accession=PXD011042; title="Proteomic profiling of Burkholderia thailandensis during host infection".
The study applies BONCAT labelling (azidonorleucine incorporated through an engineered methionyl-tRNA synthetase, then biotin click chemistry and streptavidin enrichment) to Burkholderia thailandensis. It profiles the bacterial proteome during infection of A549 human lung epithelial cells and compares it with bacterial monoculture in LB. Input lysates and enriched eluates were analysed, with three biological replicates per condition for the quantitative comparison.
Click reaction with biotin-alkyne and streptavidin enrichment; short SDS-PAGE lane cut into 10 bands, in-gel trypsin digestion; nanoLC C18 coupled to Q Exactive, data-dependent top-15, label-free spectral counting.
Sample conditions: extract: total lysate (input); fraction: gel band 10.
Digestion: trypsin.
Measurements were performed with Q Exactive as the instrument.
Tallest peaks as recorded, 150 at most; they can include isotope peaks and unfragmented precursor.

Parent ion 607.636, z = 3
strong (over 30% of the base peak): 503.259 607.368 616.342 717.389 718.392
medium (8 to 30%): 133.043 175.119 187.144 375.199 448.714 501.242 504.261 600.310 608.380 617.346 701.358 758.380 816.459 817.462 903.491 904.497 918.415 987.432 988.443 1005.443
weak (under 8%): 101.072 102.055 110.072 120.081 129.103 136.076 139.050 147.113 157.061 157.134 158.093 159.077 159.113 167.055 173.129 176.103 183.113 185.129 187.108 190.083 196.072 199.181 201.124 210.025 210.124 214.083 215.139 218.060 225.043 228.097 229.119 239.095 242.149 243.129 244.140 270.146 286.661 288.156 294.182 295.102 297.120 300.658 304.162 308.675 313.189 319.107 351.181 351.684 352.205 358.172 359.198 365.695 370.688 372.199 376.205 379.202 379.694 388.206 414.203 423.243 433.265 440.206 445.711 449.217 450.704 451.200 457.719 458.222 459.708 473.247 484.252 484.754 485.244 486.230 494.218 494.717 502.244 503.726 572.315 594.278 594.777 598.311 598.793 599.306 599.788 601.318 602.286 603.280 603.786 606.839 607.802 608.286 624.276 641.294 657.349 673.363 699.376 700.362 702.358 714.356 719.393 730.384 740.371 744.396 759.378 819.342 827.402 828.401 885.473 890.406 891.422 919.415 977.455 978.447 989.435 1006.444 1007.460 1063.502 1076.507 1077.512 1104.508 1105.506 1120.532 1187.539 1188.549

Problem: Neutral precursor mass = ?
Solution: Neutral mass = 3 × (m/z − 1.00728) = 1819.886 Da.

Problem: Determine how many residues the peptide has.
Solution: The peptide has 16 residues.

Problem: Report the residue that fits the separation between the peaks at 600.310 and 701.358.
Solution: A difference of 101.048 is observed; it matches threonine (T), residue mass 101.048.

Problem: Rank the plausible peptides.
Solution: SRQEVTGC[Carbamidomethyl]SVTLQAER, 0.99

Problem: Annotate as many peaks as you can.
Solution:
m/z 101.072: immonium Q
m/z 102.055: immonium E
m/z 133.043: immonium C(cam)
m/z 158.093: y1-NH3
m/z 159.077: int(TG)
m/z 159.113: int(SV-CO)
m/z 173.129: int(VT-CO)
m/z 175.119: y1
m/z 183.113: int(VT-H2O)
m/z 187.108: int(SV)
m/z 187.144: int(TL-CO)
m/z 201.124: int(VT)
m/z 215.139: int(TL)
m/z 218.060: int(GC[Carbamidomethyl])
m/z 229.119: int(EV)
m/z 242.149: int(LQ)
m/z 243.129: y4-H2O++
m/z 244.140: b2
m/z 270.146: int(SVT-H2O)
m/z 288.156: int(SVT)
m/z 300.658: b5++
m/z 304.162: y2
m/z 308.675: y5++
m/z 313.189: int(LQA)
m/z 319.107: int(TGC[Carbamidomethyl])
m/z 351.181: b6++
m/z 351.684: b6++ isotope
m/z 358.172: y3-NH3
m/z 359.198: y6++
m/z 370.688: b7-H2O++
m/z 372.199: b3
m/z 375.199: y3
m/z 376.205: y3 isotope
m/z 379.694: b7++
m/z 450.704: b8-H2O++
m/z 451.200: b8-NH3++
m/z 458.222: int(QEVT)
m/z 459.708: b8++
m/z 473.247: a4
m/z 485.244: y4-H2O
m/z 486.230: y4-NH3
m/z 494.218: b9-H2O++
m/z 494.717: b9-H2O++ isotope
m/z 501.242: b4
m/z 502.244: b4 isotope
m/z 503.259: y4
m/z 504.261: y4 isotope
m/z 572.315: a5
m/z 594.278: b11-H2O++
m/z 594.777: b11-H2O++ isotope
m/z 600.310: b5
m/z 601.318: b5 isotope
m/z 603.280: b11++
m/z 603.786: b11++ isotope
m/z 616.342: y5
m/z 617.346: y5 isotope
m/z 673.363: a6
m/z 699.376: y6-H2O
m/z 700.362: y6-NH3
m/z 701.358: b6
m/z 702.358: b6 isotope
m/z 717.389: y6
m/z 718.392: y6 isotope
m/z 719.393: y6 2nd isotope
m/z 730.384: a7
m/z 740.371: b7-H2O
m/z 758.380: b7
m/z 759.378: b7 isotope
m/z 816.459: y7
m/z 817.462: y7 isotope
m/z 885.473: y8-H2O
m/z 903.491: y8
m/z 904.497: y8 isotope
m/z 918.415: b8
m/z 919.415: b8 isotope
m/z 987.432: b9-H2O
m/z 988.443: b9-H2O isotope
m/z 1005.443: b9
m/z 1006.444: b9 isotope
m/z 1104.508: b10
m/z 1105.506: b10 isotope
m/z 1120.532: y10
m/z 1187.539: b11-H2O
m/z 1188.549: b11-H2O isotope

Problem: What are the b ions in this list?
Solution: b2, b3, b4, b5, b6, b7, b8, b9, b10 and b11.